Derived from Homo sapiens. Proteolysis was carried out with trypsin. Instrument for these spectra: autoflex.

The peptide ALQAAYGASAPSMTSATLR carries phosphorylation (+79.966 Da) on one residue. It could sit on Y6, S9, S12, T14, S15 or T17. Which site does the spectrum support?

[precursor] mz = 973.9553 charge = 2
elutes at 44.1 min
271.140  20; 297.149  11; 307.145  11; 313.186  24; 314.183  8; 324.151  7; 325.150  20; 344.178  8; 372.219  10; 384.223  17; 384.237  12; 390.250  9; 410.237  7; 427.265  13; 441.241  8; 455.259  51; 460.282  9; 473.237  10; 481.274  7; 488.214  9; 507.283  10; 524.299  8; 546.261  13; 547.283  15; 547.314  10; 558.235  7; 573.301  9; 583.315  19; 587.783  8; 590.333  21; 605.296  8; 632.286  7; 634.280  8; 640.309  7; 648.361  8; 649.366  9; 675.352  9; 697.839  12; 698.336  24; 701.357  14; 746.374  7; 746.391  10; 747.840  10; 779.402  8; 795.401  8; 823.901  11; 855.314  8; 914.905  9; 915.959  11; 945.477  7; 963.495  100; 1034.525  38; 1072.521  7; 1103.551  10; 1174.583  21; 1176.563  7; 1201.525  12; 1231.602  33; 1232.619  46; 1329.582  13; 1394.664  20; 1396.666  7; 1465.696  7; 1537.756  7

The answer is S9, corresponding to ALQAAYGAS[Phospho]APSMTSATLR. With the modification on S9 there is a fit to b8 at 746.391, y11 at 1201.525 and y13 at 1329.582; with it on Y6 there is not. For y9 at 963.495 and y10 at 1034.525, S9 gives a match and placement on S12 gives none. y7 at 779.402, y9 at 963.495 and y10 at 1034.525 will fit S9 but will not fit T14.

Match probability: 99%
Explained peaks:
ion	m/z
y9	963.495
b5	455.259
y10	1034.525
y13-H3PO4	1231.602
b3	313.186
y12-H3PO4	1174.583
QAA internal	271.140
y14-H3PO4	1394.664
b4	384.223
y13	1329.582
a5	427.265
y11	1201.525
y14-H3PO4^2+	697.839
y11-H3PO4	1103.551
b8	746.391
y5	547.314
y3-NH3	372.219
y9-H2O^2+	473.237
y4	460.282
b7	675.352
y7	779.402
y6	648.361
y9-H2O	945.477
y15-H3PO4	1465.696